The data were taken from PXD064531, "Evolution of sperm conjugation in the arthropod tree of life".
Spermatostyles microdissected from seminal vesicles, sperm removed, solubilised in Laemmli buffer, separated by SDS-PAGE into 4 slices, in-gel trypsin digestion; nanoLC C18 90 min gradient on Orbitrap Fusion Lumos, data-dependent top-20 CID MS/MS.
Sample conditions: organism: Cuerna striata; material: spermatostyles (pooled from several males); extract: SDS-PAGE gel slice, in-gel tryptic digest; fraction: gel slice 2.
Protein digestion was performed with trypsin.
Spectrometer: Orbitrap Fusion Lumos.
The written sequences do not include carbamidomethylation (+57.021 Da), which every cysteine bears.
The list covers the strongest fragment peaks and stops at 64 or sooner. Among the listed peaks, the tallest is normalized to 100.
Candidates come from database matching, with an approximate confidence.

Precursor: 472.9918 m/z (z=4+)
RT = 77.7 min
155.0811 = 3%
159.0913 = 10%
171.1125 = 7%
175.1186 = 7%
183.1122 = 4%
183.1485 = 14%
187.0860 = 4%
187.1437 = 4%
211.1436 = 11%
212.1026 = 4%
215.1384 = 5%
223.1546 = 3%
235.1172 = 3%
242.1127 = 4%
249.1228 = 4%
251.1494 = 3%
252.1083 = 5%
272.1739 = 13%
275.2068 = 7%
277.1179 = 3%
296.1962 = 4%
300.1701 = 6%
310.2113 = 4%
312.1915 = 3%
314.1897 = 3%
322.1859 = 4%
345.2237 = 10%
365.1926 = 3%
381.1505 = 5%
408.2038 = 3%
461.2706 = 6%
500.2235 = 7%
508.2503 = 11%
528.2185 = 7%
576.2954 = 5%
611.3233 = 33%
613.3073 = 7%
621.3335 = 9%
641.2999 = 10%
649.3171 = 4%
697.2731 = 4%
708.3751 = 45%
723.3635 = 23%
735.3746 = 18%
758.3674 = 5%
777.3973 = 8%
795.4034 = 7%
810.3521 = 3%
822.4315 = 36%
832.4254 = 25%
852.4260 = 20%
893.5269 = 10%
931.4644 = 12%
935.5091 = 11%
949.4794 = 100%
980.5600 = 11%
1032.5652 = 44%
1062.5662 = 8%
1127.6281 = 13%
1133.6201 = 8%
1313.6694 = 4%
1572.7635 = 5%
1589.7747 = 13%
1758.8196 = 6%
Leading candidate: LWFENHLPGSPHEGLR
ID confidence: 99%
Calculated mass: 1887.9380 Da
Precursor error: +0.0 ppm
Share of listed intensity explained: 54%
Bonds covered: 10 of 15
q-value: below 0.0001
Protein: Calponin-homology (CH) domain-containing protein (g.31663, A0A1B6FQG1)
Residues: 1500-1515
Measured neutral mass: 1887.938 Da
Marked peaks: 175.1186 y1 +R; 345.2237 y3 +GL; 611.3233 y5 +HE; 708.3751 y6 +P; 795.4034 y7 +S; 852.4260 y8 +G; 949.4794 y9 +P; 1062.5662 y10 +L; 1313.6694 y12 +NH; 1589.7747 y14 +FE; 300.1701 b2 +LW; 777.3973 y7-H2O; 931.4644 y9-H2O; 1572.7635 y14-NH3; 1758.8196 y15-NH3; 810.3521 b6-NH3; 272.1739 a2; 155.0811 internal-PG; 183.1485 internal-LP-CO; 211.1436 internal-LP; 223.1546 internal-HL-CO; 235.1172 internal-PH; 242.1127 internal-PGS; 249.1228 internal-FE-CO; 251.1494 internal-HL; 252.1083 internal-NH; 277.1179 internal-FE; 365.1926 internal-NHL; 381.1505 internal-ENH; 528.2185 internal-FENH; 159.0913 imm(W)
Probable co-eluting peptide: GLITPIVFDADKK [z=3] - 171.1125 b2; 275.2068 y2; 461.2706 y4; 576.2954 y5; 723.3635 y6; 822.4315 y7; 935.5091 y8; 1032.5652 y9; 1133.6201 y10